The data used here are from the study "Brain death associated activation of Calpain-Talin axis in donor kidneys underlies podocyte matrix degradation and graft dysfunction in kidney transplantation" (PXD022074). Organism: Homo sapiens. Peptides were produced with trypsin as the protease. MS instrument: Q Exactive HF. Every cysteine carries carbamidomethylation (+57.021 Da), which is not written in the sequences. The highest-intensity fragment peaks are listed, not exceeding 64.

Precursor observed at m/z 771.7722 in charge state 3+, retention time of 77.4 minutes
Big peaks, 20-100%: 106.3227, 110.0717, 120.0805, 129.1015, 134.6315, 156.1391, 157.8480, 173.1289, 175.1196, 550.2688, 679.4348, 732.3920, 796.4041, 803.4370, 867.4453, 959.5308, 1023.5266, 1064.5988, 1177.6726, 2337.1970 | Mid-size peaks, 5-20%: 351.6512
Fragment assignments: {"y1 +R": 175.1196, "y4 +DM[Oxidation]L": 550.2688, "y6 +FV": 796.4041, "y7 +A": 867.4453, "y9 +GV": 1023.5266, "b10": 1064.5988, "b11 +L": 1177.6726, "y9-CH4SO": 959.5308, "F immonium": 120.0805}
Peptide call: KPNLILNVDGLIGVAFVDM[Oxidation]LR
Match probability: 90%
Alternative assignments: none close
From protein: ATP-citrate synthase (ACLY, P53396) | Position in protein: 1018-1038 | Organism: Homo sapiens